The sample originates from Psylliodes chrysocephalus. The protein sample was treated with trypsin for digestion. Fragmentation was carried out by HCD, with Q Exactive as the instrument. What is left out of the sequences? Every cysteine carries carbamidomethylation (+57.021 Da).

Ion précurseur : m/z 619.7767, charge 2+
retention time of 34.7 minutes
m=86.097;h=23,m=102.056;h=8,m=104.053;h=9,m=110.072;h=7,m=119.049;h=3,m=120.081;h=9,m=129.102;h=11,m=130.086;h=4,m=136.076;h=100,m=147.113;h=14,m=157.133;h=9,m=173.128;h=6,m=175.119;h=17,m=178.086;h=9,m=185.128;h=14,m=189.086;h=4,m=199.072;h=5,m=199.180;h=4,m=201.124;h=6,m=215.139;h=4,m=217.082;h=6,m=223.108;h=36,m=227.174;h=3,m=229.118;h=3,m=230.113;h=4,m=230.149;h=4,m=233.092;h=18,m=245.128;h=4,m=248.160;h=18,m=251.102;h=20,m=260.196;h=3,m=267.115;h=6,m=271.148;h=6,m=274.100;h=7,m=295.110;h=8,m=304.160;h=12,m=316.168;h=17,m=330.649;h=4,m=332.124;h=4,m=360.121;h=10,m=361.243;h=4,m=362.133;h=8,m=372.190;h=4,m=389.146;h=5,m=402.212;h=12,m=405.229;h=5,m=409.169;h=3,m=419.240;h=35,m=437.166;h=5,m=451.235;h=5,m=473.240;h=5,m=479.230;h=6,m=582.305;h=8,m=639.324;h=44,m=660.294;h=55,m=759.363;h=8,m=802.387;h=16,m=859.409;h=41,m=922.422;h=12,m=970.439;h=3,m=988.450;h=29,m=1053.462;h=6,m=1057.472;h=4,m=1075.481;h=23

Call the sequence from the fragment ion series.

The precursor ion (m/z 619.7767, charge 2+) has a neutral mass of 1237.539 Da.

Take water plus a proton (19.018) as the start and read the y series from the C-terminus:
y1 175.119: +156.101 = R
y3 419.240: +244.121 = a gap consistent with F + P, or L/I + M
y4 582.305: +163.065 = Y
y5 639.324: +57.019 = G
y6 802.387: +163.063 = Y
y7 859.409: +57.022 = G
y8 988.450: +129.041 = E
y9 1075.481: +87.031 = S
From: last y ion; to: whole peptide (MH+); difference: 163.07 = Y

b series, N-terminal residue first, counted from a proton (1.007):
b2 251.102: +250.095 = a gap consistent with S + Y
b ion 437.166: +186.064 = a gap consistent with W, or A + D, or E + G

Together the steps give YSEGYGY[244.121]R, with each open stretch written as its mass.

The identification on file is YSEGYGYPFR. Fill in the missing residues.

Gap 244.121 -> PF (244.121)
The whole peptide comes to 1237.540 Da, against 1237.539 measured.

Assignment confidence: 99%
Fragment assignments:
  102.06 imm(E)
  120.08 imm(F)
  136.08 imm(Y)
  175.12 y1
  189.09 internal SE-CO
  199.07 internal SE-H2O
  217.08 internal SE
  223.11 a2
  233.09 b2-H2O
  245.13 internal PF
  251.10 b2
  274.10 internal SEG
  362.13 b3-H2O
  402.21 y3-NH3
  409.17 a4
  419.24 y3
  437.17 b4
  582.31 y4
  639.32 y5
  802.39 y6
  859.41 y7
  970.44 y8-H2O
  988.45 y8
  1057.47 y9-H2O
  1075.48 y9